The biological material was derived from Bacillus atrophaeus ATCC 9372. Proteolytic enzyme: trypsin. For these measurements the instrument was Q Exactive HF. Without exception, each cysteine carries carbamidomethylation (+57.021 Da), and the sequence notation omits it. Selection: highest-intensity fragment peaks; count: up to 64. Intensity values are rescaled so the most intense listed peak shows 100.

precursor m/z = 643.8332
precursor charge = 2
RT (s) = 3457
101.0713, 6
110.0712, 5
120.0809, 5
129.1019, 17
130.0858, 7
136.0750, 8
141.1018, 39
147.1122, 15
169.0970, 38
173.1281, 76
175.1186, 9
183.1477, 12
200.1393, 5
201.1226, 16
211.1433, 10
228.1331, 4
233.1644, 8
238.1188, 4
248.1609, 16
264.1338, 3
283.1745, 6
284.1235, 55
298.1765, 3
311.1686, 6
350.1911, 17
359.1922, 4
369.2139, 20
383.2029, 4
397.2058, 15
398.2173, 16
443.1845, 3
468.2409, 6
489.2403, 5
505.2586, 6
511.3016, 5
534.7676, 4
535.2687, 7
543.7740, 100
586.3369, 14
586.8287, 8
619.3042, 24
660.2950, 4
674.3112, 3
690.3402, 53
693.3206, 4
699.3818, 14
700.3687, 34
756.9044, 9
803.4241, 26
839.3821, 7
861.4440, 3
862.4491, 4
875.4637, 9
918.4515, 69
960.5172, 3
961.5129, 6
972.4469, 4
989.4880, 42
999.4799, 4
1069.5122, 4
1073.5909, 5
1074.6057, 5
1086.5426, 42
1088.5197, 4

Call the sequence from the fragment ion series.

The precursor's neutral mass is 1285.652 Da, given m/z 643.8332 and charge 2+.

y ions, from the C-terminus, starting at water plus a proton (19.018):
y1 147.1122: +128.0944 = K
y2 248.1609: +101.0487 = T
y4 505.2586: +257.0977 = a gap (could be A + W, or C(+57.02) + P, or E + Q, in either order)
y5 619.3042: +114.0456 = N
y6 690.3402: +71.0360 = A
y7 803.4241: +113.0839 = L/I
y8 918.4515: +115.0274 = D
y9 989.4880: +71.0365 = A
y10 1086.5426: +97.0546 = P
From the final y ion to the whole peptide (MH+): 200.12 = a gap (could be L/I + S, or T + V, in either order)

b series, read from the N-terminus, starting from a proton (1.007):
b2 201.1226: +200.1153 = a gap (could be L/I + S, or T + V, in either order)
b3 298.1765: +97.0539 = P
b4 369.2139: +71.0374 = A

Result: [200.1153 Da]PADLAN[257.0977 Da]TK, incomplete where a mass is shown. L stands for leucine or isoleucine, which have the same mass.

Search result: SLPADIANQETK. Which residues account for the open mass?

- SL: calculated 200.116, observed 200.1153
- QE: calculated 257.101, observed 257.0977
Calculated mass 1285.651 Da; observed 1285.652 Da.

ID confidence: confident, 99%
Assignments:
* 101.07 = Imm-Q
* 129.10 = y1-H2O
* 130.09 = y1-NH3
* 141.10 = internal-PA-CO
* 147.11 = y1
* 169.10 = internal-PA
* 173.13 = a2
* 183.15 = internal-LP-CO
* 201.12 = b2
* 211.14 = internal-LP
* 248.16 = y2
* 284.12 = internal-PAD
* 298.18 = b3
* 359.19 = y3-H2O
* 369.21 = b4
* 397.21 = internal-LPAD
* 443.18 = internal-ANQE
* 468.24 = internal-PADIA
* 505.26 = y4
* 534.77 = y10-H2O^2+
* 543.77 = y10^2+
* 619.30 = y5
* 690.34 = y6
* 803.42 = y7
* 918.45 = y8
* 989.49 = y9
* 1069.51 = y10-NH3
* 1086.54 = y10